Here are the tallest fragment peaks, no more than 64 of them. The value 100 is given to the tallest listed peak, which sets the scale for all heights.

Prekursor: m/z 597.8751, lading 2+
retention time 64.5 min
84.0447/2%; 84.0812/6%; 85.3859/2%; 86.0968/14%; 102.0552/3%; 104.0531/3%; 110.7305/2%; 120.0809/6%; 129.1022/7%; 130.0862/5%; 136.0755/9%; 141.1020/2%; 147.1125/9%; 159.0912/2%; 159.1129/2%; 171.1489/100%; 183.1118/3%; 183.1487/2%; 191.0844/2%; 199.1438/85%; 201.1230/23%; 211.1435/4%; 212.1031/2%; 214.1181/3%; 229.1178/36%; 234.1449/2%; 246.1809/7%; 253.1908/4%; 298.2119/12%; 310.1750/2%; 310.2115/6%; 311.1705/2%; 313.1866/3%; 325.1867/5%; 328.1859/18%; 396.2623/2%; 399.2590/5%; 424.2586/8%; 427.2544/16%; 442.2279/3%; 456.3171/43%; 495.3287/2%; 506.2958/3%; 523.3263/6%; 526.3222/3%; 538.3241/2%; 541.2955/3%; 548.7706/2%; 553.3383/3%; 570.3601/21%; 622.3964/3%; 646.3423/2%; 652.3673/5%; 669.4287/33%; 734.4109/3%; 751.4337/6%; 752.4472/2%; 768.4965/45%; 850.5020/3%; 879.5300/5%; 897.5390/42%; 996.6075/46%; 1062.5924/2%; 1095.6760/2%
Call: VVVEVVNPLVK [0.99]
Mods: none
Molecular formula: C56H99N13O15
Monoisotopic mass: 1193.7384 Da
Error: -2.3 ppm
Cleavages seen: 9 of 10
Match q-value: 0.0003
Source protein: Large ribosomal subunit protein bL21 (rplU, D8DYJ4)
Position in protein: 60-70
Taxon: Segatella baroniae
Order not fixed by the main ion series: P8-L9
Ion assignments: 84.0447 (imm(E-H2O)), 84.0812 (imm(K-NH3)), 86.0968 (imm(L/I)), 102.0552 (imm(E)), 129.1022 (y1-H2O), 130.0862 (y1-NH3), 147.1125 (y1), 171.1489 (a2), 183.1487 (int PL-CO), 199.1438 (b2), 201.1230 (int VE-CO), 211.1435 (int PL), 212.1031 (int NP), 214.1181 (int VN), 229.1178 (int VE), 246.1809 (y2), 298.2119 (b3), 310.1750 (int VVE-H2O), 310.2115 (int PLV), 311.1705 (int VNP), 313.1866 (int VVN), 325.1867 (int NPL), 328.1859 (int VVE), 399.2590 (a4), 427.2544 (b4), 442.2279 (int EVVN), 456.3171 (y4), 526.3222 (b5), 553.3383 (y5-NH3), 570.3601 (y5), 669.4287 (y6), 768.4965 (y7), 879.5300 (y8-H2O), 897.5390 (y8), 996.6075 (y9), 1095.6760 (y10)

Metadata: The sample material stems from Segatella baroniae B14. Sample details: strain: B14; material: cells; medium: M2-B. Proteins were digested with trypsin. Acquisition details: instrument Q Exactive HF, fragmentation HCD.